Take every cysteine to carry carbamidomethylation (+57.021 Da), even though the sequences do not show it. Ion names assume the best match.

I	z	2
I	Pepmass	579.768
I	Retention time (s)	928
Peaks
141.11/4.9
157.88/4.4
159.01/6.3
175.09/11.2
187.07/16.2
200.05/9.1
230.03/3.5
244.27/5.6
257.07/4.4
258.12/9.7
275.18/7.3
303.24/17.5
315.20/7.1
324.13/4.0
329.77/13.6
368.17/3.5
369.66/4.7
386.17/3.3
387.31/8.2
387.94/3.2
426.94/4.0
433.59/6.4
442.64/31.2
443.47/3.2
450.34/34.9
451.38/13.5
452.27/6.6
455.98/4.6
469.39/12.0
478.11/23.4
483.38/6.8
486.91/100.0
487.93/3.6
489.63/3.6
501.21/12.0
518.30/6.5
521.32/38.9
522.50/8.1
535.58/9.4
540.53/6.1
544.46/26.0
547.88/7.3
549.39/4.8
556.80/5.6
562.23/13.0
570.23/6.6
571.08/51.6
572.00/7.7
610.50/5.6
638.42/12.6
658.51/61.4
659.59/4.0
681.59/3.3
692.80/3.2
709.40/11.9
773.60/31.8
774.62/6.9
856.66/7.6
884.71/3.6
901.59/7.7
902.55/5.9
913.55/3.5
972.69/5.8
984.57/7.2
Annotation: 175.09 is y1; 303.24 is y3; 450.34 is y4; 521.32 is y5; 658.51 is y6; 329.77 is y6++; 773.60 is y7; 387.31 is y7++; 901.59 is y8; 486.91 is y9++; 544.46 is y10++; 187.07 is b2; 258.12 is b3; 386.17 is b4; 501.21 is b5; 638.42 is b6; 709.40 is b7; 913.55 is b9; 984.57 is b10; 535.58 is y10-H2O++; 368.17 is b4-H2O; 483.38 is b5-H2O; 159.01 is a2; 230.03 is a3; 571.08 is precursor-H2O++; 451.38 is y4 isotope; 522.50 is y5 isotope; 659.59 is y6 isotope; 774.62 is y7 isotope
Possible identities:
#1 ADAQDHAFGAR	confident
Modified residues: none
Elemental formula: C48H71N17O17
Calculated mass: 1157.5214 Da
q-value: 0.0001
Observed mass: 1157.521 Da
Residues the ladder does not order: none

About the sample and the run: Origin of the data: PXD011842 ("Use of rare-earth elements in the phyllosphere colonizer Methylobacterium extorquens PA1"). Sample: Methylorubrum extorquens PA1. Sample details: strain: PA1; material: bacterial cells. Digest: trypsin. Precursors were fragmented using HCD; instrument: Orbitrap Fusion. Low-resolution MS/MS; allow 0.5 m/z on fragment masses.